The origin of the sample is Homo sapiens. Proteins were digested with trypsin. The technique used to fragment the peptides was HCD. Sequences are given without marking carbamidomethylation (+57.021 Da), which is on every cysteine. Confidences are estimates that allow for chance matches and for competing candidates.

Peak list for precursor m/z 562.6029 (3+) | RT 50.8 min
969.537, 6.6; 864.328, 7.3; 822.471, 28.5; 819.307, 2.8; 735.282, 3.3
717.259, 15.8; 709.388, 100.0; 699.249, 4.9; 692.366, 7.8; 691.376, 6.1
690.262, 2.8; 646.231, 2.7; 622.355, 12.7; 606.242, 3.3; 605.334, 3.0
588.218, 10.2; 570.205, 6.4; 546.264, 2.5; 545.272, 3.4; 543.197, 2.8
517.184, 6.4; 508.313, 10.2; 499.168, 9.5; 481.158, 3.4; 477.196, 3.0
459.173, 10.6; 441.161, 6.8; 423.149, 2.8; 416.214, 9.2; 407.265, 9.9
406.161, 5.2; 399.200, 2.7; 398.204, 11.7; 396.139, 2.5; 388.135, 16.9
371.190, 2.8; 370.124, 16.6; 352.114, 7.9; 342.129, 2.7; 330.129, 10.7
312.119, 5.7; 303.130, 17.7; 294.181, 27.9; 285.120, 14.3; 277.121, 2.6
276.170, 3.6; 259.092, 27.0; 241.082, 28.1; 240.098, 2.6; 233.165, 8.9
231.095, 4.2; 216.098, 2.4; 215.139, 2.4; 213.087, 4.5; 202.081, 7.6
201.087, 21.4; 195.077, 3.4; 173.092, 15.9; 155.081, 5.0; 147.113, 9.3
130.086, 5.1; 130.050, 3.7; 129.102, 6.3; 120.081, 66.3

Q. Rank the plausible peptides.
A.
1) AEQ(deam)EEEFISNTLFK: high, 99%

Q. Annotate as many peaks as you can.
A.
120.08: Imm-F
129.10: y1-H2O
130.09: y1-NH3
147.11: y1
173.09: a2
201.09: b2
202.08: SN internal
215.14: TL internal
216.10: NT internal
241.08: EQ(deam)-H2O internal
259.09: EQ(deam) internal
276.17: y2-H2O
285.12: SNT-H2O internal
294.18: y2
303.13: SNT internal
312.12: b3-H2O
330.13: b3
370.12: EQ(deam)E-H2O internal
388.14: EQ(deam)E internal
406.16: EEF internal
407.27: y3
416.21: ISNT internal
441.16: b4-H2O
459.17: b4
508.31: y4
570.21: b5-H2O
588.22: b5
605.33: y5-NH3
622.36: y5
691.38: y6-H2O
692.37: y6-NH3
699.25: b6-H2O
709.39: y6
717.26: b6
822.47: y7
864.33: b7
969.54: y8

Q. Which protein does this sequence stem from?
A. Coiled-coil domain-containing protein 6 (CCDC6, Q16204), residues 105 to 118.

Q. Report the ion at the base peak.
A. The peak at m/z 709.388 is the ion y6, which here means the last 6 residues (SNTLFK), charge 1+.